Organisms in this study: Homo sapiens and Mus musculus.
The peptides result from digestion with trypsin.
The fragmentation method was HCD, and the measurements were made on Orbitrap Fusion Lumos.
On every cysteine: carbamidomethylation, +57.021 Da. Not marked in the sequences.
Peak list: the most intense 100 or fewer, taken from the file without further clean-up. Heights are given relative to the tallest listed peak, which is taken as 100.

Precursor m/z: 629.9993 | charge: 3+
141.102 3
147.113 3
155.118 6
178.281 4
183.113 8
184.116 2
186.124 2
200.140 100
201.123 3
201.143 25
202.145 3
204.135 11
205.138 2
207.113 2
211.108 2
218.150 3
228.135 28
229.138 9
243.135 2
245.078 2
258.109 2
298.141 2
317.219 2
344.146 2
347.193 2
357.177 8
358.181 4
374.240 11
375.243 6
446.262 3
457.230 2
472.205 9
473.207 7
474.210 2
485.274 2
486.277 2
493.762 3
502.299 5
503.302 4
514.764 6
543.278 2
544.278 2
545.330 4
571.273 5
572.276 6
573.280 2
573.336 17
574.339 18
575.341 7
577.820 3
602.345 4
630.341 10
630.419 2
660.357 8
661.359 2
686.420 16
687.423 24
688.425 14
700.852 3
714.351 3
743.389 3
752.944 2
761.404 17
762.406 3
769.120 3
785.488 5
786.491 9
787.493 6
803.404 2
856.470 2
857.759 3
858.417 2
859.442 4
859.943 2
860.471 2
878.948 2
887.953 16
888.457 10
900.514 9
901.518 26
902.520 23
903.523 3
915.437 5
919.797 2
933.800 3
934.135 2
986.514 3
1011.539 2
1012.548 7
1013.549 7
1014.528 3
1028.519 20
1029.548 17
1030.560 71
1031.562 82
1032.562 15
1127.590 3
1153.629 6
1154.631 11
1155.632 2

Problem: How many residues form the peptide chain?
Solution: 18 residues.

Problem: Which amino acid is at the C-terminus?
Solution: K = lysine.

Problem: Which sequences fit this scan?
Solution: IGGIRMLDGDVTDVVEAK - 99%

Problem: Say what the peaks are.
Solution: a(3) at 200.14, b(3) at 228.14, a(3) M+1 at 201.14, b(10) at 1028.52, y(7) at 761.40, y(17) 2+ at 887.95, y(17) 2+ M+1 at 888.46, b(3) M+1 at 229.14, y(6) at 660.36, b(10) 2+ at 514.76, y(5) at 545.33, y(16) 2+ at 859.44, y(7) M+1 at 762.41, y(2)-NH3 at 201.12, y(4) at 446.26, y(7)-H2O at 743.39, y(1) at 147.11, a(3) M+2 at 202.15, y(2) at 218.15, b(11) at 1127.59, y(16) 2+ M+1 at 859.94, y(8) at 860.47, y(17)-H2O 2+ at 878.95, b(8) at 856.47, y(3) at 347.19, y(6) M+1 at 661.36
Likely interfering peptide: NIEDVIAQGIGK (2+, m/z 628.84): y(2) at 204.14, y(3) at 317.22, b(3) at 357.18, y(4) at 374.24, b(4) at 472.21, y(5) at 502.30, b(5) at 571.27, y(6) at 573.34, y(7) at 686.42, y(8) at 785.49, y(9) at 900.51